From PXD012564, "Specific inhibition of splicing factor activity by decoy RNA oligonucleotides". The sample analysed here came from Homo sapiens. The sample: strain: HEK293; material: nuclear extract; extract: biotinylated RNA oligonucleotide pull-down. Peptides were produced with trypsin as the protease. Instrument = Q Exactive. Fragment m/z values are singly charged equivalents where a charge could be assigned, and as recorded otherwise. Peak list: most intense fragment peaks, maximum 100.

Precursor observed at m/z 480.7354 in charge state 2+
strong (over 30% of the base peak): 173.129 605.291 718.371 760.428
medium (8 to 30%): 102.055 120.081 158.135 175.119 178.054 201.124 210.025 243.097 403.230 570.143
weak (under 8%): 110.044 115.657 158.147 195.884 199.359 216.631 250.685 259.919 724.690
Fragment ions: 175.119 y1 +R, 403.230 y3 +LD, 605.291 y5 +SD, 718.371 y6 +I, 243.097 b2 +[Acetyl]-AE, 102.055 imm. E
Putative IDs:
#1 [Acetyl]-AEISDLDR: high, 99%
PTMs: acetylation on the N-terminus | Molecular formula: C39H65N11O17 | Bonds covered: 4 of 7 | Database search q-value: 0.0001 | Protein match: Serine/threonine-protein phosphatase 4 catalytic subunit (PPP4C, P60510) | Measured neutral mass: 959.456 Da